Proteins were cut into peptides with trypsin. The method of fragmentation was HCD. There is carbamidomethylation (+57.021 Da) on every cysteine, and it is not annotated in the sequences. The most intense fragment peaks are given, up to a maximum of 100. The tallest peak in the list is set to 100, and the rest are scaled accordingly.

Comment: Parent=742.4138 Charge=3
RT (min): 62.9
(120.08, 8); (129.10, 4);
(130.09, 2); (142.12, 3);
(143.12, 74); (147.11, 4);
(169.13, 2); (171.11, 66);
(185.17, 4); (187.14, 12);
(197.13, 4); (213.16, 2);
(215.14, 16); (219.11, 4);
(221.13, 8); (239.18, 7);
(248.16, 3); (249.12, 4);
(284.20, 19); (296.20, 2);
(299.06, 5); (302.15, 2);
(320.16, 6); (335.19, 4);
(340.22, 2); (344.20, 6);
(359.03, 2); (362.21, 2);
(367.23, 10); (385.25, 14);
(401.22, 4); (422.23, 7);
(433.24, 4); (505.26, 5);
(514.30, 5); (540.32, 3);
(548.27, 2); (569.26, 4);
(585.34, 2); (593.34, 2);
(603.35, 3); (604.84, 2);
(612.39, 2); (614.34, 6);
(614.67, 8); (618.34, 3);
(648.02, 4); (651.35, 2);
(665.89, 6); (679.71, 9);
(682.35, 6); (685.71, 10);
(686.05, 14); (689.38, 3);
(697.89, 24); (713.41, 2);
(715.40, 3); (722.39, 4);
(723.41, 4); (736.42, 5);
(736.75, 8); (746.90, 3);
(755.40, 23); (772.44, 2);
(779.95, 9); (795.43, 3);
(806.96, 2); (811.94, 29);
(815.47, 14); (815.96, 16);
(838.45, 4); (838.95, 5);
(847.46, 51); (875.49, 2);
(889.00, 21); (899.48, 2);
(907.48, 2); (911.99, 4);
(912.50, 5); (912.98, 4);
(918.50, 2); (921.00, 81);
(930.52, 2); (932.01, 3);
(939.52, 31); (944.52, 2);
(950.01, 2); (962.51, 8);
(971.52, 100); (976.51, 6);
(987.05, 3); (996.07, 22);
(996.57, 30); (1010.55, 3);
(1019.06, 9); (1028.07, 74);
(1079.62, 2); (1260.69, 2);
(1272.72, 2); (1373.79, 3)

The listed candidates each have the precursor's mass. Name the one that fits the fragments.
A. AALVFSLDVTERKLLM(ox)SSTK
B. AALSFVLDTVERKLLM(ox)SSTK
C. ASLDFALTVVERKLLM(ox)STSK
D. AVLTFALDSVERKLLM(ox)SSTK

Answer: D

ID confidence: very high, 99%
Fragment assignments: Imm-F 120.08 | y1-H2O 129.10 | y1-NH3 130.09 | a2 143.12 | y1 147.11 | b2 171.11 | internal VL-CO 185.17 | internal LT-CO 187.14 | internal LT-H2O 197.13 | internal VL 213.16 | internal LT 215.14 | internal FA 219.11 | internal TF-CO 221.13 | y2 248.16 | internal TF 249.12 | b3 284.20 | internal TFA-H2O 302.15 | internal TFA 320.16 | y3 335.19 | internal LTF-H2O 344.20 | internal LTF 362.21 | b4-H2O 367.23 | b4 385.25 | y4 422.23 | internal LTFA 433.24 | y5-CH4SO 505.26 | b5-H2O 514.30 | y9²⁺ 540.32 | y5 569.26 | b6-H2O 585.34 | b6 603.35 | y10²⁺ 604.84 | y17³⁺ 648.02 | y12-CH4SO²⁺ 665.89 | y6 682.35 | y18³⁺ 685.71 | y18³⁺ iso1 686.05 | y12-NH3²⁺ 689.38 | y12²⁺ 697.89 | y13-CH4SO²⁺ 723.41 | prec-H2O³⁺ 736.42 | prec-H2O³⁺ iso1 736.75 | y13²⁺ 755.40 | b14²⁺ 772.44 | y14-CH4SO²⁺ 779.95 | y7 795.43 | y14²⁺ 811.94 | y15-CH4SO²⁺ 815.47 | y15-CH4SO²⁺ iso1 815.96 | y15-H2O²⁺ 838.45 | y15-NH3²⁺ 838.95 | y15²⁺ 847.46 | y16-CH4SO²⁺ 889.00 | y16-H2O²⁺ 911.99 | b9 918.50 | y16²⁺ 921.00 | y17-CH4SO²⁺ 939.52 | y17-H2O²⁺ 962.51 | y17²⁺ 971.52 | y18-CH4SO²⁺ 996.07 | y18-CH4SO²⁺ iso1 996.57 | y18-H2O²⁺ 1019.06 | y18²⁺ 1028.07 | y9 1079.62